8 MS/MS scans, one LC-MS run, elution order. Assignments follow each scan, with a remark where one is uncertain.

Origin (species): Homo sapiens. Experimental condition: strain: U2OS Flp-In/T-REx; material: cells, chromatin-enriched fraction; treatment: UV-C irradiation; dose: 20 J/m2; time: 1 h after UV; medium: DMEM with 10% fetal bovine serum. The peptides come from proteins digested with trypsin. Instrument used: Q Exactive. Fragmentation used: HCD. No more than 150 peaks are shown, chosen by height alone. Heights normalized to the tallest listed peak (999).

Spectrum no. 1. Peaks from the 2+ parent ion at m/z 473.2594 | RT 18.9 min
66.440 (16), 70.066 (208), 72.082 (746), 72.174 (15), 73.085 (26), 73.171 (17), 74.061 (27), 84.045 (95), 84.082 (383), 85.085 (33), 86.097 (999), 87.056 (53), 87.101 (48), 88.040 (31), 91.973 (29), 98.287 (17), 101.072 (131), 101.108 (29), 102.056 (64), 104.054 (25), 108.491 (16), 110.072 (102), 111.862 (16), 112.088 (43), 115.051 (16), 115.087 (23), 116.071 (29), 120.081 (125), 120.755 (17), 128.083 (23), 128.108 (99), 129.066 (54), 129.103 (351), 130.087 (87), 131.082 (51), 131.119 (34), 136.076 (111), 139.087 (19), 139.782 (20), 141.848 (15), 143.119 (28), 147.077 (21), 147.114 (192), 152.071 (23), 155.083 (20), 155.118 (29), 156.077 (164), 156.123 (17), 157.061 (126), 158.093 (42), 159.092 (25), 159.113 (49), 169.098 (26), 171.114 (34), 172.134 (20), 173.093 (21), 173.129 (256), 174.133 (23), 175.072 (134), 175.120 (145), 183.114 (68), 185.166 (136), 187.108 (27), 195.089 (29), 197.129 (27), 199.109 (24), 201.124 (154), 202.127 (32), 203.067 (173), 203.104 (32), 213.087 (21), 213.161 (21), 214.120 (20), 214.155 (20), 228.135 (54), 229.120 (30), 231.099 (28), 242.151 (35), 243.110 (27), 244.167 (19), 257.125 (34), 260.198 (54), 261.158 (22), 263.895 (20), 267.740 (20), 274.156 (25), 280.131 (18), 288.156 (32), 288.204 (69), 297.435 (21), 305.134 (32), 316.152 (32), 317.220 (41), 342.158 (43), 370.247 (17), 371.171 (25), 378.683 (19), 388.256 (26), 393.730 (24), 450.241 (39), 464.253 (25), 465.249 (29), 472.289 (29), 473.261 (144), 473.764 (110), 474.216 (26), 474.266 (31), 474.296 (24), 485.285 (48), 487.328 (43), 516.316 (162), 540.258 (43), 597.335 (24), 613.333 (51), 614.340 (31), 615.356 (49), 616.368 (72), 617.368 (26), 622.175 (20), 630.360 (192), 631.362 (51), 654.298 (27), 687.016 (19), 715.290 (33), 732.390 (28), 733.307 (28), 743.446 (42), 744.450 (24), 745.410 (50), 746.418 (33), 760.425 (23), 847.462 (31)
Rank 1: SDLNGAQIK [0.99]
PTMs: none | Share of listed intensity explained: 41% | Backbone bonds with an ion: 6 of 8 | Protein match: Lamin-B1 (LMNB1, P20700)
Assignments: [(84.05, "immonium Q-NH3"), (84.08, "immonium K-NH3"), (85.09, "immonium K-NH3 isotope"), (86.10, "immonium L/I"), (87.06, "immonium N"), (87.10, "immonium L/I isotope"), (88.04, "immonium D"), (101.07, "immonium Q"), (101.11, "immonium K"), (129.10, "y1-H2O"), (130.09, "y1-NH3"), (147.11, "y1"), (175.07, "a2"), (203.07, "b2"), (243.11, "int NGA"), (257.13, "int GAQ"), (260.20, "y2"), (288.16, "a3"), (316.15, "b3"), (370.25, "y3-H2O"), (371.17, "int NGAQ"), (388.26, "y3"), (464.25, "parent-H2O²⁺"), (516.32, "y5"), (613.33, "y6-NH3"), (614.34, "y6-NH3 isotope"), (630.36, "y6"), (631.36, "y6 isotope"), (743.45, "y7"), (744.45, "y7 isotope")]

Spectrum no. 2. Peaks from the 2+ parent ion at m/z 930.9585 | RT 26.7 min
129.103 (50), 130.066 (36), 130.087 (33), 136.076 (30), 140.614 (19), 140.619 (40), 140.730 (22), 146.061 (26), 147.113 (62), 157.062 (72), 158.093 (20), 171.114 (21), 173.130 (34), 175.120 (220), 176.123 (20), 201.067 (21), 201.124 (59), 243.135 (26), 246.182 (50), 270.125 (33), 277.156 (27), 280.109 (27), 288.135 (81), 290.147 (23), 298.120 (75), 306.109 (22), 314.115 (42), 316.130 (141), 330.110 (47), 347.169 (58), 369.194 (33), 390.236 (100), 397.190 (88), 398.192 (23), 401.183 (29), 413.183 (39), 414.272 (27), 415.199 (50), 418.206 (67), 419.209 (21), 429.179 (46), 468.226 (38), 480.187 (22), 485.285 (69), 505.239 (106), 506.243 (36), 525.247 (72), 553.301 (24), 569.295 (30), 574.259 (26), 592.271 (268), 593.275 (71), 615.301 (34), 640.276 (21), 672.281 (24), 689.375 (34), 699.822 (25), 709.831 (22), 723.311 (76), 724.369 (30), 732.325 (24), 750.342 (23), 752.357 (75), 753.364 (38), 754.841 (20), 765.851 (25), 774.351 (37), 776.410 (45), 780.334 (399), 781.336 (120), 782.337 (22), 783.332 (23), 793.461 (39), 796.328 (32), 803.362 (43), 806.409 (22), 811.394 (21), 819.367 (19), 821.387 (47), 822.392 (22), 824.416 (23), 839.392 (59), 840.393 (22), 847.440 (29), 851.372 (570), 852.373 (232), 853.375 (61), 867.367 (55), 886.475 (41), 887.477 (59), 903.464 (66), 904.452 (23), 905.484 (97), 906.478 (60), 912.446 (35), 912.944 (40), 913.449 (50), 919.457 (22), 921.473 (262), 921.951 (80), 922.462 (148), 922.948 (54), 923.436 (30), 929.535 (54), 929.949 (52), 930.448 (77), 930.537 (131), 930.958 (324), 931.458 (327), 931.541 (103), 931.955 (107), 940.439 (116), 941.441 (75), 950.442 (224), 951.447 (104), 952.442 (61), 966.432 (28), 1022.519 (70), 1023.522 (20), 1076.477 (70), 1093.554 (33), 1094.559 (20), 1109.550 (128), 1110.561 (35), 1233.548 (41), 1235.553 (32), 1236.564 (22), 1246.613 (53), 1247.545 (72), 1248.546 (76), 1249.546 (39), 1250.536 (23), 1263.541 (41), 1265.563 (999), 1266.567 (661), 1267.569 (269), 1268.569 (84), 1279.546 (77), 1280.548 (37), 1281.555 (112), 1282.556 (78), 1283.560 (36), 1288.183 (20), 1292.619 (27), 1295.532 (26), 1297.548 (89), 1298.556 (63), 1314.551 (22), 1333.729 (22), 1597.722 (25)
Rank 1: LSLEGDHSTPP[Oxidation]SAYGSVK [0.60]
Assignments: [(129.10, "y1-H2O"), (130.09, "y1-NH3"), (136.08, "immonium Y"), (147.11, "y1"), (173.13, "a2"), (201.12, "b2"), (246.18, "y2"), (390.24, "y4"), (553.30, "y5"), (615.30, "b6"), (709.83, "y14²⁺"), (724.37, "a7"), (752.36, "b7"), (753.36, "b7 isotope"), (774.35, "y15²⁺"), (806.41, "y8-H2O"), (811.39, "a8"), (821.39, "b8-H2O"), (822.39, "b8-H2O isotope"), (824.42, "y8"), (839.39, "b8"), (840.39, "b8 isotope"), (903.46, "y9-H2O"), (904.45, "y9-NH3"), (912.45, "a9"), (921.47, "y9"), (921.95, "parent-H2O²⁺"), (930.96, "parent²⁺"), (931.46, "parent²⁺ isotope"), (931.96, "parent²⁺ 2nd isotope"), (940.44, "b9"), (941.44, "b9 isotope"), (1022.52, "y10"), (1023.52, "y10 isotope"), (1109.55, "y11"), (1110.56, "y11 isotope"), (1246.61, "y12"), (1597.72, "b16-H2O")]

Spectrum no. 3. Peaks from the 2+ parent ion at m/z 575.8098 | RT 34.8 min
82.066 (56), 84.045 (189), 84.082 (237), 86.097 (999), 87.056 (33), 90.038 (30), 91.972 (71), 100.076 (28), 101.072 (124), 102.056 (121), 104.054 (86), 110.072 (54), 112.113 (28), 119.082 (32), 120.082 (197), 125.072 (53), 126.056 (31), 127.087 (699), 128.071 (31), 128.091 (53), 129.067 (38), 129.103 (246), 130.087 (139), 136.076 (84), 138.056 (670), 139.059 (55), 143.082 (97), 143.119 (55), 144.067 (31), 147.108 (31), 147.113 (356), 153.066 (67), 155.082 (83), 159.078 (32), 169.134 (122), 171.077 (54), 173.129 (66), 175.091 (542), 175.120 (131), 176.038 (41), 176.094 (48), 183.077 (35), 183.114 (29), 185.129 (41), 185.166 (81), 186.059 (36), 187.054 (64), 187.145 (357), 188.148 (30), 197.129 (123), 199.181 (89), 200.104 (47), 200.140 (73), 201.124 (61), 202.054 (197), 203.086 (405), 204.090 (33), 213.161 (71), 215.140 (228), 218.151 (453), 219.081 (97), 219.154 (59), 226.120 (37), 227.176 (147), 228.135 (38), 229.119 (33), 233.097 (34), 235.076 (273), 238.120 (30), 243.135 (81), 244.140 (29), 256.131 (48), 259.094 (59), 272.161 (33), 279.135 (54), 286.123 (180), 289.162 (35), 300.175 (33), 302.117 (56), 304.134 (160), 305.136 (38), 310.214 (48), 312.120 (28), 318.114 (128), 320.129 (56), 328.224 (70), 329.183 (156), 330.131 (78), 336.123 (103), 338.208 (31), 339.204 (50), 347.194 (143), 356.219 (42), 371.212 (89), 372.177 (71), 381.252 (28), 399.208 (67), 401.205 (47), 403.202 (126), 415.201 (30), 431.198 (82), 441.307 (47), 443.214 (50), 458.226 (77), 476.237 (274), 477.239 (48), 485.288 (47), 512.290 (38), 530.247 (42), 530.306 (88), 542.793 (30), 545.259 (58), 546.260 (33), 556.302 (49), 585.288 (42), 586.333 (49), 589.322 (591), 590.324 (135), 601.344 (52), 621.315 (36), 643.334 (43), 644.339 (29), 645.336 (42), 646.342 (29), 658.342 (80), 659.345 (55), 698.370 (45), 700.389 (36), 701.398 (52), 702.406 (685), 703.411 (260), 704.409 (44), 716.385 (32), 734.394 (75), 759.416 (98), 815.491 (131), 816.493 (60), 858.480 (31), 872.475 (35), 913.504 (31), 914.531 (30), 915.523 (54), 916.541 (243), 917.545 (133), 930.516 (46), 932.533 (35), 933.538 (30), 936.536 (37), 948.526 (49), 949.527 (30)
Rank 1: AM[Dioxidation]TILLEEAK [0.70]
Assignments: [(84.05, "immonium E-H2O"), (84.08, "immonium K-NH3"), (86.10, "immonium L/I"), (102.06, "immonium E"), (104.05, "immonium M"), (129.10, "y1-H2O"), (130.09, "y1-NH3"), (147.11, "y1"), (200.14, "y2-H2O"), (201.12, "y2-NH3"), (218.15, "y2"), (219.15, "y2 isotope"), (235.08, "b2"), (310.21, "int TIL-H2O"), (312.12, "int EEA-H2O"), (318.11, "b3-H2O"), (328.22, "int TIL"), (329.18, "y3-H2O"), (330.13, "int EEA"), (336.12, "b3"), (338.21, "int LLE-H2O"), (347.19, "y3"), (356.22, "int LLE"), (372.18, "int LEE"), (431.20, "b4-H2O"), (441.31, "int TILL"), (443.21, "int LEEA"), (458.23, "y4-H2O"), (476.24, "y4"), (477.24, "y4 isotope"), (589.32, "y5"), (590.32, "y5 isotope"), (702.41, "y6"), (703.41, "y6 isotope"), (704.41, "y6 2nd isotope"), (815.49, "y7"), (816.49, "y7 isotope"), (916.54, "y8"), (917.55, "y8 isotope")]

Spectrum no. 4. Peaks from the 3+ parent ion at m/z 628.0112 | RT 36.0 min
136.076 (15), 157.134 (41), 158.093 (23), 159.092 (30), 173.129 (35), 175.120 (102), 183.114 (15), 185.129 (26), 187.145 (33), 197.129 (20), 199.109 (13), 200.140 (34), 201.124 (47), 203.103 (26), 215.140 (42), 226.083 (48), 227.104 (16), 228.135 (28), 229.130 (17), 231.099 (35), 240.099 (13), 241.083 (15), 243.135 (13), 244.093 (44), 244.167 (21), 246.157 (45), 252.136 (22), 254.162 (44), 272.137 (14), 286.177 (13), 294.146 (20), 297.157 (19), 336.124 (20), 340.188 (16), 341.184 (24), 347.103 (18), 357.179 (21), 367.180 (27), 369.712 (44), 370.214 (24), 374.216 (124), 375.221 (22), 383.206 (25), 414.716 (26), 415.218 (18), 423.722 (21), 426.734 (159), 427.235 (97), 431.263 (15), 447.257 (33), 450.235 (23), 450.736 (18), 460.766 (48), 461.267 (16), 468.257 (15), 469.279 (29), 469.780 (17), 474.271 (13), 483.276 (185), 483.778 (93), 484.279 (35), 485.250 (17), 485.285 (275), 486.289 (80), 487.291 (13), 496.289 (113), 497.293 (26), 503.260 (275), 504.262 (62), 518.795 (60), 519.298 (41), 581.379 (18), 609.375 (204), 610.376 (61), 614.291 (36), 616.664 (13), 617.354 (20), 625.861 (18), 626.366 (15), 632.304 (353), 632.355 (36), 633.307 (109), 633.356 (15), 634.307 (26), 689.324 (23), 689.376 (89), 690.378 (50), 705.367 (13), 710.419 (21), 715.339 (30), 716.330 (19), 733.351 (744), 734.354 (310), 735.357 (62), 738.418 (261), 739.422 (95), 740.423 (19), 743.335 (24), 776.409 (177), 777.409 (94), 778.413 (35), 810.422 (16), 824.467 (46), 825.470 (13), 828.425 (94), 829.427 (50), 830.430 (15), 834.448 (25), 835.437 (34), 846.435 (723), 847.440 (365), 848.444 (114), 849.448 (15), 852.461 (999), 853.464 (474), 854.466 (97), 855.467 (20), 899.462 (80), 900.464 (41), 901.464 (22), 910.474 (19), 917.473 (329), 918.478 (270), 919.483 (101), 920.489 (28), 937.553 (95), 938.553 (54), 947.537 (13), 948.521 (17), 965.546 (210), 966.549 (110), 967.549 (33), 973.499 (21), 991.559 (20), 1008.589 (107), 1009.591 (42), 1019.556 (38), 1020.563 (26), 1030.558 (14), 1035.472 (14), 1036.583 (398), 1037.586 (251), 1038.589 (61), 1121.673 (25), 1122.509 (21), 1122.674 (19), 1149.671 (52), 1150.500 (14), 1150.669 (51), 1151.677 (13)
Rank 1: no peptide assigned

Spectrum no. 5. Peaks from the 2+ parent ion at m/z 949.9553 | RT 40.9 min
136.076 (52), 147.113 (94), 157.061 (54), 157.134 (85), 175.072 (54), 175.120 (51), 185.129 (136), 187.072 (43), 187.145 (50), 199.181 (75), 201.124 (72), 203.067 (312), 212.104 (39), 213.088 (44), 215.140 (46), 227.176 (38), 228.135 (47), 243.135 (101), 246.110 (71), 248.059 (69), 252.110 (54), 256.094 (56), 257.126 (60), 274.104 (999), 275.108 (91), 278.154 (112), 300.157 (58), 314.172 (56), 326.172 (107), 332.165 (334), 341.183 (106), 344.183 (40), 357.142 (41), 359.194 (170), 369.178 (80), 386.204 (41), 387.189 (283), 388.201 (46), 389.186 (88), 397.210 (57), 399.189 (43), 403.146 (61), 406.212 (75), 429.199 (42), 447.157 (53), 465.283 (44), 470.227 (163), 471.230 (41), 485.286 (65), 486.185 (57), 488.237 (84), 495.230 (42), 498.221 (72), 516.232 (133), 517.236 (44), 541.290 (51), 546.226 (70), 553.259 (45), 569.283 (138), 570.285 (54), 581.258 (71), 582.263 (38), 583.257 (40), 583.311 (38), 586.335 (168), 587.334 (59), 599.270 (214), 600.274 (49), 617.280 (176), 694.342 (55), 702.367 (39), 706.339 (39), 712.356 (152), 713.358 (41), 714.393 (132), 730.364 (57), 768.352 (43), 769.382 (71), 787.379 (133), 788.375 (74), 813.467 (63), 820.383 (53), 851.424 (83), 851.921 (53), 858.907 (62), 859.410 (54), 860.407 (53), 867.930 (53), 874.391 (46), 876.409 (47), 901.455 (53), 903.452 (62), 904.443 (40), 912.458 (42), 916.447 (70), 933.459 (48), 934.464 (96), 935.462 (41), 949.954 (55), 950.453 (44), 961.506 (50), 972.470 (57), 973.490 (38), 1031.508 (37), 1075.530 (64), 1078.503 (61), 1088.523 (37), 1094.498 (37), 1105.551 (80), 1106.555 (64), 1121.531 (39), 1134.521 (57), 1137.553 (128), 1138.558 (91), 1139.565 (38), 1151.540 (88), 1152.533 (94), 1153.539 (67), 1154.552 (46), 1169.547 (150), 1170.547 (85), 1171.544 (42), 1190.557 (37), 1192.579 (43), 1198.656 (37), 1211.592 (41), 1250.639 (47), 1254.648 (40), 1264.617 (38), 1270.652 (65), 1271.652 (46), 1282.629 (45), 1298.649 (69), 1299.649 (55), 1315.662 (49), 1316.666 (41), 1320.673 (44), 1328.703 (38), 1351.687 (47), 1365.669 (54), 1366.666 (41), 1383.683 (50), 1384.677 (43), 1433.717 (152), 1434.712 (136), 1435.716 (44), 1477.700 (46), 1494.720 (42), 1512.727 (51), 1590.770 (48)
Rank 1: SDALETLGFLNH[Oxidation]YQM[Oxidation]K [0.65]
Assignments: [(136.08, "immonium Y"), (147.11, "y1"), (157.13, "int AL-CO"), (175.07, "a2"), (185.13, "int AL"), (187.07, "int DA"), (187.15, "int TL-CO"), (203.07, "b2"), (215.14, "int TL"), (228.14, "int LN"), (243.14, "int LE"), (246.11, "a3"), (256.09, "b3-H2O"), (274.10, "b3"), (275.11, "b3 isotope"), (300.16, "int DAL"), (314.17, "int ALE"), (326.17, "int LET-H2O"), (344.18, "int LET"), (359.19, "a4"), (369.18, "b4-H2O"), (387.19, "b4"), (429.20, "int DALE"), (488.24, "a5"), (498.22, "b5-H2O"), (516.23, "b5"), (517.24, "b5 isotope"), (599.27, "b6-H2O"), (600.27, "b6-H2O isotope"), (617.28, "b6"), (702.37, "a7"), (712.36, "b7-H2O"), (713.36, "b7-H2O isotope"), (730.36, "b7"), (769.38, "b8-H2O"), (787.38, "b8"), (788.38, "y6-CH4SO"), (901.46, "y7-CH4SO"), (916.45, "b9-H2O"), (934.46, "b9"), (935.46, "b9 isotope"), (949.95, "parent²⁺"), (950.45, "parent²⁺ isotope"), (1105.55, "y9-CH4SO"), (1106.56, "y9-CH4SO isotope"), (1169.55, "y9"), (1170.55, "y9 isotope"), (1171.54, "y9 2nd isotope"), (1282.63, "y10"), (1365.67, "y11-H2O"), (1366.67, "y11-H2O isotope"), (1383.68, "y11"), (1384.68, "y11 isotope"), (1477.70, "b13"), (1494.72, "y12-H2O"), (1512.73, "y12")]

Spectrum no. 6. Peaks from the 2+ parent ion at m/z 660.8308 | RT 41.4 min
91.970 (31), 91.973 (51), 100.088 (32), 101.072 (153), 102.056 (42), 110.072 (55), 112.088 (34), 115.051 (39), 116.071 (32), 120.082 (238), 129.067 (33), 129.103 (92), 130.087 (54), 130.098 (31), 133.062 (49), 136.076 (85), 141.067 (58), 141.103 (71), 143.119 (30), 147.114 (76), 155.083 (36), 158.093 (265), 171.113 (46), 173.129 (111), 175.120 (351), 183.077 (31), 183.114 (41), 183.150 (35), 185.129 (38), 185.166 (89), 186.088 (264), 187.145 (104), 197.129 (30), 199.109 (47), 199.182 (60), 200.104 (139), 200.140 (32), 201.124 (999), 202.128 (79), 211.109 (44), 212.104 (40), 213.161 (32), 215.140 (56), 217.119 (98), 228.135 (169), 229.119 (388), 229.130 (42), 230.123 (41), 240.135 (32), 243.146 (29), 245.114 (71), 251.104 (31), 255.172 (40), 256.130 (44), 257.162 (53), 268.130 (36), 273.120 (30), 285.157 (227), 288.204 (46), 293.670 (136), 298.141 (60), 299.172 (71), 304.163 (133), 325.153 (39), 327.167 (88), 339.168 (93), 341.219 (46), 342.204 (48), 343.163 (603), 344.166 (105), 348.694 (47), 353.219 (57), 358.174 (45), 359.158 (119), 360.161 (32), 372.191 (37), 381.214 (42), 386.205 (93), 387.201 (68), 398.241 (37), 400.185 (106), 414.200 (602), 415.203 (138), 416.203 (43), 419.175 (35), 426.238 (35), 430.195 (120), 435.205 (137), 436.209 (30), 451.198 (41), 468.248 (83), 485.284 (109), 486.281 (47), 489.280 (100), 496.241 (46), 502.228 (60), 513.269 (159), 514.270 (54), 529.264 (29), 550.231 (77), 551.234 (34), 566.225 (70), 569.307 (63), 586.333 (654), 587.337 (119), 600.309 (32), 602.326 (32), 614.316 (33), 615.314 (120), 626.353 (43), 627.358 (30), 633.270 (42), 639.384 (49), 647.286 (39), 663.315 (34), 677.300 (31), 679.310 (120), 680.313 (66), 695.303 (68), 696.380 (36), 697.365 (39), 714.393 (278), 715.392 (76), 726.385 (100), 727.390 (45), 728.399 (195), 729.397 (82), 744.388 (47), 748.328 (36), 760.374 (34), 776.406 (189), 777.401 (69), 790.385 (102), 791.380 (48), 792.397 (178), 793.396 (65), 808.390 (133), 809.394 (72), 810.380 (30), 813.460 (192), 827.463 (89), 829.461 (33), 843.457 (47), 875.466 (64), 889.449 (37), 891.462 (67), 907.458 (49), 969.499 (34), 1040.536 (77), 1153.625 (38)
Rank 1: not identified

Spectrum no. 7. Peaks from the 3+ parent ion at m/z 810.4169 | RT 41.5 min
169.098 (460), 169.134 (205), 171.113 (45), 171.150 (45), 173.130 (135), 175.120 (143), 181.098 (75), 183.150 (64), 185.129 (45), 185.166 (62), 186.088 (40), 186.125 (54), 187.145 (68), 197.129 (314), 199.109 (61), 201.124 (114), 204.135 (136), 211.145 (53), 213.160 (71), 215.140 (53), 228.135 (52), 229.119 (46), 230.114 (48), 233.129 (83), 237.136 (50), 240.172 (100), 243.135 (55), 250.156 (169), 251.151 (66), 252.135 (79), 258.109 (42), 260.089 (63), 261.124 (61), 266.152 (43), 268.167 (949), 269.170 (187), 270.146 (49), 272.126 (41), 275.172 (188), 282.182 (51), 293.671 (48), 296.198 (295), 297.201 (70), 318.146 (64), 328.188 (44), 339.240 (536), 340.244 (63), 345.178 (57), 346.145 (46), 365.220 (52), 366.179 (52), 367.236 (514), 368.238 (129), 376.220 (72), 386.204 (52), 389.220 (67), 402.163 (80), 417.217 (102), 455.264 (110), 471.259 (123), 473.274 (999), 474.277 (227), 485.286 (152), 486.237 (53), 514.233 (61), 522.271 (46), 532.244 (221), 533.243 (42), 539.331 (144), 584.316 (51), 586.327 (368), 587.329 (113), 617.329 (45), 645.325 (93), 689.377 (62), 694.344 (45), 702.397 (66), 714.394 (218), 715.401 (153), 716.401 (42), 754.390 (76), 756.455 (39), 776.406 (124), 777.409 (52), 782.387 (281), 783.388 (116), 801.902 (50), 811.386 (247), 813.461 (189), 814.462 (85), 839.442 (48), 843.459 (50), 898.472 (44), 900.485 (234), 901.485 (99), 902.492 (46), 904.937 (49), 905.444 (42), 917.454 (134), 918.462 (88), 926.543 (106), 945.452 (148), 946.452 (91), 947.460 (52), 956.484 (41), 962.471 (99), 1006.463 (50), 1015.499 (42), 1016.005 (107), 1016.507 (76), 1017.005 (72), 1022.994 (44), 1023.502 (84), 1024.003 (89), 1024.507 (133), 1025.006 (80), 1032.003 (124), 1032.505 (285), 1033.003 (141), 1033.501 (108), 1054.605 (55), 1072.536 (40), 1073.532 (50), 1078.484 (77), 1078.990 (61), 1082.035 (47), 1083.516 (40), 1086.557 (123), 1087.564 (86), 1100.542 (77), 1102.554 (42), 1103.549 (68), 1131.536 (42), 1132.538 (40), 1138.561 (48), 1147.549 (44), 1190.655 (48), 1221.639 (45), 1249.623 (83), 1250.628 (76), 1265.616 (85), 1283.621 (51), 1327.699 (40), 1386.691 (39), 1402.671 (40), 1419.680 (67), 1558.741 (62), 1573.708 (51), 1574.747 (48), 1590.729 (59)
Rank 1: no peptide assigned

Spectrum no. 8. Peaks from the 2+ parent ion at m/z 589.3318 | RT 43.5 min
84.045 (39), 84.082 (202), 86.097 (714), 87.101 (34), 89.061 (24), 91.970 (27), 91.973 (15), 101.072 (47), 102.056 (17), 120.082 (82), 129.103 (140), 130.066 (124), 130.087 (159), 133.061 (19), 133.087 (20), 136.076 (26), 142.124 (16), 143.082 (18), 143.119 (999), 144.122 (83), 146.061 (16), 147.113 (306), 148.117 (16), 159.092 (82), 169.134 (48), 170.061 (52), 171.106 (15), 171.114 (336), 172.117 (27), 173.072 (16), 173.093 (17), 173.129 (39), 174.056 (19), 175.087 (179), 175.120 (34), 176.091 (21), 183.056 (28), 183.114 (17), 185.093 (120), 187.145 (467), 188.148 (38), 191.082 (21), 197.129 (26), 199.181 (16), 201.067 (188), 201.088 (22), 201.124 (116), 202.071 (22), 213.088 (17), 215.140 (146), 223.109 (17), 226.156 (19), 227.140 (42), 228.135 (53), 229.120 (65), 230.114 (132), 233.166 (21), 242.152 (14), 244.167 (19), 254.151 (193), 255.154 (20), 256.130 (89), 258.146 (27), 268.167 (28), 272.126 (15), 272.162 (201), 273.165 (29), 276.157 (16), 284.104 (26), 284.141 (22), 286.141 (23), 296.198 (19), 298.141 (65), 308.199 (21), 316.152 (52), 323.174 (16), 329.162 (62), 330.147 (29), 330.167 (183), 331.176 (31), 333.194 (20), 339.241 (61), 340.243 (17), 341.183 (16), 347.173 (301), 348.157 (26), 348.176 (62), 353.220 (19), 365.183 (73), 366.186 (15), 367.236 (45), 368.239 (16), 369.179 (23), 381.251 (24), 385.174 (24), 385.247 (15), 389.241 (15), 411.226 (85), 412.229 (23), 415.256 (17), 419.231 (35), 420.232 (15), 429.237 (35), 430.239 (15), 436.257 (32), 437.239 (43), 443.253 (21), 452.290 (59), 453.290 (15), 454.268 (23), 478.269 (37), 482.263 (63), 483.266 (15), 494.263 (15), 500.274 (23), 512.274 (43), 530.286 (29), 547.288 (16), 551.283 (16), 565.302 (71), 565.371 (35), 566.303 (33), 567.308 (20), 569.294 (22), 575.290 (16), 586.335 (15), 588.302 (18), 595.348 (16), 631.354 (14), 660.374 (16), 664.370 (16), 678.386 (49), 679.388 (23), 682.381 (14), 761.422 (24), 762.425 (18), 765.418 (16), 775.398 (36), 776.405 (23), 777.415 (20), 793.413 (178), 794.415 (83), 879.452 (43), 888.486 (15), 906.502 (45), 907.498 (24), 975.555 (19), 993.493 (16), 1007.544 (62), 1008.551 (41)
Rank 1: GITIDISLW[Dioxidation]K [0.90]
PTMs: dioxidation on W9 | Share of listed intensity explained: 68% | Backbone bonds with an ion: 8 of 9
Assignments: [(84.08, "immonium K-NH3"), (86.10, "immonium L/I"), (87.10, "immonium L/I isotope"), (129.10, "y1-H2O"), (130.09, "y1-NH3"), (143.12, "a2"), (144.12, "a2 isotope"), (147.11, "y1"), (148.12, "y1 isotope"), (159.09, "immonium W"), (171.11, "b2"), (172.12, "b2 isotope"), (173.13, "int IS-CO"), (183.11, "int IS-H2O"), (187.15, "int IT-CO"), (188.15, "int IT-CO isotope"), (197.13, "int IT-H2O"), (201.12, "int IS"), (215.14, "int IT"), (229.12, "int ID"), (244.17, "a3"), (254.15, "b3-H2O"), (255.15, "b3-H2O isotope"), (272.16, "b3"), (273.17, "b3 isotope"), (298.14, "int DIS-H2O"), (316.15, "int DIS"), (330.17, "int TID"), (347.17, "y2-H2O"), (348.16, "y2-NH3"), (348.18, "y2-H2O isotope"), (365.18, "y2"), (366.19, "y2 isotope"), (367.24, "b4-H2O"), (368.24, "b4-H2O isotope"), (385.25, "b4"), (429.24, "int IDIS"), (430.24, "int IDIS isotope"), (443.25, "int ITID"), (478.27, "y3"), (482.26, "b5-H2O"), (483.27, "b5-H2O isotope"), (500.27, "b5"), (547.29, "y4-H2O"), (565.30, "y4"), (566.30, "y4 isotope"), (567.31, "y4 2nd isotope"), (595.35, "b6-H2O"), (660.37, "y5-H2O"), (678.39, "y5"), (679.39, "y5 isotope"), (682.38, "b7-H2O"), (775.40, "y6-H2O"), (776.41, "y6-H2O isotope"), (777.42, "y6-H2O 2nd isotope"), (793.41, "y6"), (794.42, "y6 isotope"), (888.49, "y7-H2O"), (906.50, "y7"), (907.50, "y7 isotope"), (1007.54, "y8"), (1008.55, "y8 isotope")]